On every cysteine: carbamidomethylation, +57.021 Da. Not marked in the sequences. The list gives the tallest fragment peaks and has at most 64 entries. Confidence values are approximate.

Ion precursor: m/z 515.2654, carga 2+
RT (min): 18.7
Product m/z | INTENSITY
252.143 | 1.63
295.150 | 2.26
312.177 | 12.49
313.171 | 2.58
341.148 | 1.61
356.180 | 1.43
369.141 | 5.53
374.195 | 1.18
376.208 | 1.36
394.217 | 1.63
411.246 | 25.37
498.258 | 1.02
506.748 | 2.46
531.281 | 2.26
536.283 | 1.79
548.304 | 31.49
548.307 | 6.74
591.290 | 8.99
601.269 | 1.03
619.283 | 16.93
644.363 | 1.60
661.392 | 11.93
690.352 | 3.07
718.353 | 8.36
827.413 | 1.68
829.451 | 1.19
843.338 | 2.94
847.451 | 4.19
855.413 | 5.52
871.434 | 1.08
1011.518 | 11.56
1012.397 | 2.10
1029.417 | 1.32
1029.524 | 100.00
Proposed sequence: [Gln->pyro-Glu]-QAGELHVHR
Confidence: confident
Calculated monoisotopic mass: 1028.5152 Da; Mass error: +1.0 ppm; Explained intensity: 88%; Backbone bonds with an ion: 6 of 8; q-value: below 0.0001; Source protein: Alanine--tRNA ligase (alaS, Q9A5C1); Residues: 526-534; Observed mass: 1028.516 Da; Order not shown by the fragments: Q1-A2, G3-E4
Fragment annotation:
312.18	y2
411.25	y3
548.30	y4
661.39	y5
847.45	y7
369.14	b4
619.28	b6
718.35	b7
855.41	b8
295.15	y2-NH3
394.22	y3-NH3
531.28	y4-NH3
644.36	y5-NH3
829.45	y7-H2O
601.27	b6-H2O
341.15	a4
591.29	a6
690.35	a7
827.41	a8
506.75	precursor-NH3²⁺
1029.52	precursor
374.20	internal HVH

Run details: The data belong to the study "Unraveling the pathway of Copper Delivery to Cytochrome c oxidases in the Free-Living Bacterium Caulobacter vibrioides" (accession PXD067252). Species sampled: Caulobacter vibrioides NA1000. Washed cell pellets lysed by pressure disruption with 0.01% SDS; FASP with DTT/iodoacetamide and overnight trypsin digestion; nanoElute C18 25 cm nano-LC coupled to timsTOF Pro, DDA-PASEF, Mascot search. The sample: strain: NA1000; material: whole cells. Protein cleavage by trypsin. Acquired on timsTOF Pro.